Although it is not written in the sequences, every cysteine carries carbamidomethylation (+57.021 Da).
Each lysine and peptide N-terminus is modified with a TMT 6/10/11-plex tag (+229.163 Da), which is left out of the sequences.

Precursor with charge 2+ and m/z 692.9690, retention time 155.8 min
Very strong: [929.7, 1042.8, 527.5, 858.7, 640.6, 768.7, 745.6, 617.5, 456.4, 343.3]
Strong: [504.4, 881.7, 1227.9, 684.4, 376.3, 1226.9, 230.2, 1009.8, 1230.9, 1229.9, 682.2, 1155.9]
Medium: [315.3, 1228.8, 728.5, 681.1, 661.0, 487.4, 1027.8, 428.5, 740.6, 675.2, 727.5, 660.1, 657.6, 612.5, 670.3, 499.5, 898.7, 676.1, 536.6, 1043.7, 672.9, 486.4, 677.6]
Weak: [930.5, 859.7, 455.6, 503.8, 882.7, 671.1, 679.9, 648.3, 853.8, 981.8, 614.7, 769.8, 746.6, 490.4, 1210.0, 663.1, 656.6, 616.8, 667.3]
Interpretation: LLALQLQK
Assignment confidence: confident
Lower-ranked matches: -
Chemical formula: C59[13C]8H119N13[15N]2O15 | Theoretical neutral mass: 1383.9219 Da | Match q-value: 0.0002 | Protein match: E3 ubiquitin-protein ligase RNF168 (RNF168, Q8IYW5) | Residues: 448-455 | Measured neutral mass: 1383.923 Da | Order not fixed by the main ion series: none
Ion assignments:
315.3,a1
343.3,b1
376.3,y1
428.5,a2
456.4,b2
486.4,y2-H2O
487.4,y2-NH3
499.5,a3
504.4,y2
527.5,b3
612.5,a4
617.5,y3
640.6,b4
684.4,parent-H2O 2+
727.5,y4-H2O
728.5,y4-NH3
740.6,a5
745.6,y4
746.6,y4 isotope
768.7,b5
769.8,b5 isotope
853.8,a6
858.7,y5
859.7,y5 isotope
881.7,b6
882.7,b6 isotope
929.7,y6
930.5,y6 isotope
981.8,a7
1009.8,b7
1042.8,y7
1043.7,y7 isotope

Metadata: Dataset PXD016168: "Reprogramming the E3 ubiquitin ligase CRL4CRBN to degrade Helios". The sample was prepared from Homo sapiens. Sample details: run type: fraction series; strain: Jurkat; material: cells; health: T-cell acute lymphoblastic leukemia cell line; time: 4 hours; tmt channels: vehicle (DMSO) x3, ALV1 1 µM, ALV2 1 µM; fraction: 18. Peptides were generated by digestion with trypsin. Run on Orbitrap Fusion Lumos, fragmented with CID. MS2 resolution: low (0.5 m/z tolerance).